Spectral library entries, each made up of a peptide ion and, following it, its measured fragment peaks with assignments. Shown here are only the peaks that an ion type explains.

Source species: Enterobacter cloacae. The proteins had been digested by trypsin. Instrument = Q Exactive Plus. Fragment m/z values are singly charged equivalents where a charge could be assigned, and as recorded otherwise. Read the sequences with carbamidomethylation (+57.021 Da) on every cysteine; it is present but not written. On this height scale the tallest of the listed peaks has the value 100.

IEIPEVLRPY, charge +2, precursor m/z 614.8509
86.097;30% [imm(L/I)]
102.056;1% [imm(E)]
136.076;5% [imm(Y)]
199.109;3% [PE-CO internal]
215.140;15% [a2]
227.103;6% [PE internal]
243.135;47% [b2]
279.135;2% [y2]
326.172;2% [PEV internal]
356.219;2% [b3]
435.238;2% [y3]
548.321;5% [y4]
595.358;4% [PEVLR internal]
647.390;11% [y5]
776.434;9% [y6]
873.486;100% [y7]
986.572;10% [y8]
1115.615;2% [y9]
P(correct): 99%